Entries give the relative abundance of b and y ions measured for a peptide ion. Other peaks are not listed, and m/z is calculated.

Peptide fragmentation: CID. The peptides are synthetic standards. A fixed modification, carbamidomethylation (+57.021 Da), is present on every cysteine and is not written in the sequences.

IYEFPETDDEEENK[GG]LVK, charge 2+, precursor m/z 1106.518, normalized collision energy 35
359.265 10 y3
406.197 110 b3
553.266 100 b4
601.403 30 y4
650.318 10 b5
715.446 90 y5
717.341 30 y11²⁺
779.361 30 b6
781.863 10 y12²⁺
830.389 929 y13²⁺
844.489 100 y6
880.409 30 b7
903.923 659 y14²⁺
927.389 10 b14²⁺
968.445 160 y15²⁺
973.531 100 y7
983.931 20 b15²⁺
995.436 40 b8
1033.465 30 b16²⁺
1049.976 100 y16²⁺
1217.601 150 y9
1239.505 20 b10
1332.628 170 y10
1368.548 30 b11
1433.675 180 y11
1497.590 20 b12
1562.718 90 y12
1611.633 20 b13
1659.771 999 y13
1806.839 50 y14
1853.771 30 b14
1935.882 10 y15
1966.855 20 b15

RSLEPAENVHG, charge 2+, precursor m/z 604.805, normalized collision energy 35
213.098 210 y2
244.140 10 b2
312.167 30 y3
357.224 20 b3
392.203 30 b7²⁺
426.210 80 y4
449.225 60 b8²⁺
483.238 30 y9²⁺
486.267 280 b4
498.759 170 b9²⁺
555.252 30 y5
567.289 789 b10²⁺
583.320 50 b5
626.289 10 y6
654.357 50 b6
723.342 170 y7
783.400 180 b7
897.442 230 b8
996.511 999 b9
1052.501 20 y10

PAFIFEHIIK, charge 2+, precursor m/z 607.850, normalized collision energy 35
260.197 70 y2
316.166 340 b3
373.281 80 y3
393.729 20 y6²⁺
421.713 70 b7²⁺
429.250 170 b4
450.271 40 y7²⁺
478.255 150 b8²⁺
510.340 190 y4
523.805 470 y8²⁺
534.797 110 b9²⁺
559.324 290 y9²⁺
576.318 270 b5
639.382 240 y5
705.361 110 b6
786.451 999 y6
842.420 100 b7
899.535 410 y7
955.504 220 b8
1046.603 539 y8
1068.588 300 b9
1117.641 110 y9

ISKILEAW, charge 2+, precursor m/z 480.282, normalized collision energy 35
201.123 180 b2
205.097 739 y1
276.134 500 y2
329.218 100 b3
342.718 10 b6²⁺
378.237 60 b7²⁺
380.224 20 y6²⁺
405.177 400 y3
442.302 170 b4
518.261 100 y4
555.386 739 b5
631.345 170 y5
684.429 490 b6
755.466 999 b7
759.440 509 y6
846.472 440 y7

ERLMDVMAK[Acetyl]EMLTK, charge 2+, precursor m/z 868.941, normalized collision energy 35
248.160 20 y2
286.151 20 b2
361.245 80 y3
399.235 50 b3
438.209 10 b7²⁺
473.728 30 b8²⁺
492.285 210 y4
497.259 30 y8²⁺
530.276 50 b4
546.793 40 y9²⁺
558.781 50 b9²⁺
621.328 160 y5
623.302 190 b10²⁺
645.302 999 b5
669.827 20 y11²⁺
688.822 60 b11²⁺
726.369 60 y12²⁺
744.371 150 b6
745.364 40 b12²⁺
791.433 140 y6
795.888 210 b13²⁺
804.419 749 y13²⁺
862.470 80 y7
875.411 110 b7
946.448 220 b8
993.511 170 y8
1092.579 909 y9
1116.554 340 b9
1207.606 90 y10
1245.597 440 b10
1338.647 30 y11
1376.637 330 b11
1451.731 80 y12
1489.721 430 b12
1590.769 180 b13
1607.832 20 y13

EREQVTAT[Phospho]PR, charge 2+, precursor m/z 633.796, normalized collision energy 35
272.172 789 y2
286.151 10 b2
313.139 10 y5²⁺
407.706 10 b7²⁺
415.194 20 b3
426.702 10 y7²⁺
453.186 20 y3
524.223 10 y4
543.252 30 b4
546.740 20 b9²⁺
569.274 100 y9²⁺
625.271 999 y5
642.321 10 b5
724.339 10 y6
743.368 10 b6
814.405 20 b7
995.419 40 b8

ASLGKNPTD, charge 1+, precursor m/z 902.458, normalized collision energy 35
329.182 20 b4
446.188 110 y4
457.277 230 b5
571.320 999 b6
574.283 40 y5
631.305 100 y6
668.373 40 b7
744.389 150 y7
769.420 170 b8
831.421 20 y8

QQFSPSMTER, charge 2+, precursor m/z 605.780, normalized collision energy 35
257.124 20 b2
304.162 30 y2
360.671 60 y6²⁺
404.193 40 b3
405.209 140 y3
477.721 50 y8²⁺
491.225 30 b4
536.250 40 y4
541.750 40 y9²⁺
588.278 370 b5
623.282 40 y5
720.334 999 y6
806.350 10 b7
807.367 200 y7
954.435 140 y8
1036.440 10 b9
1082.494 20 y9

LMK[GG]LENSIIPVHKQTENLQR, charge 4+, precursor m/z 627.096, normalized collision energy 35
244.138 10 b3²⁺
245.132 20 b2
385.207 10 y9³⁺
416.262 10 y3
422.223 20 b6²⁺
444.730 20 y7²⁺
450.581 320 y11³⁺
465.739 50 b7²⁺
487.270 50 b3
488.276 140 y12³⁺
508.778 160 y8²⁺
522.281 60 b8²⁺
525.970 90 y13³⁺
530.305 50 y4
539.976 30 b13³⁺
554.981 50 y14³⁺
577.307 100 y9²⁺
578.823 70 b9²⁺
582.663 40 b14³⁺
592.995 80 y15³⁺
600.354 50 b4
616.345 30 b15³⁺
659.347 20 y5
673.704 70 y17³⁺
675.368 999 y11²⁺
697.374 10 b17³⁺
729.396 60 b5
731.910 440 y12²⁺
735.068 60 b18³⁺
745.413 20 b12²⁺
754.417 110 y18³⁺
760.395 30 y6
788.452 100 y13²⁺
798.097 50 y19³⁺
809.461 20 b13²⁺
831.968 80 y14²⁺
843.439 50 b6
888.453 30 y7
930.471 60 b7
953.511 10 y16²⁺
1010.053 10 y17²⁺
1016.548 20 y8
1043.555 100 b8
1045.557 20 b17²⁺
1156.639 30 b9